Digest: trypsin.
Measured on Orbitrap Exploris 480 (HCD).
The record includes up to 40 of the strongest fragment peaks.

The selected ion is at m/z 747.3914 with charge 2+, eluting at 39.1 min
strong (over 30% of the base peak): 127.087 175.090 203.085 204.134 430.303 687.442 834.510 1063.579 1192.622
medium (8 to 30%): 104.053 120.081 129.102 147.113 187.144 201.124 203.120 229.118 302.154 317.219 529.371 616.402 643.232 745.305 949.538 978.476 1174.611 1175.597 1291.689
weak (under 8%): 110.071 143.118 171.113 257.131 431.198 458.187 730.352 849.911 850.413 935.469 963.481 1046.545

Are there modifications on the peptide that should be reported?
Negative.

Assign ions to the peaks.
104.053 is imm. M, 120.081 is imm. F, 129.102 is y1-H2O, 143.118 is internal IG-CO, 147.113 is y1, 171.113 is internal IG, 175.090 is a2, 201.124 is internal VE-CO, 203.085 is b2, 204.134 is y2, 229.118 is internal VE, 302.154 is b3, 317.219 is y3, 430.303 is y4, 431.198 is b4, 458.187 is internal VEND, 529.371 is y5, 616.402 is y6, 687.442 is y7, 834.510 is y8, 949.538 is y9, 1046.545 is y10-NH3, 1063.579 is y10, 1174.611 is y11-H2O, 1175.597 is y11-NH3, 1192.622 is y11, 1291.689 is y12

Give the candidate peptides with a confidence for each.
AMVENDFASVLIGK
Chance of being right: 99%

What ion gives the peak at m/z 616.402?
m/z 616.402 is y6: the last 6 residues (SVLIGK), charge 1+.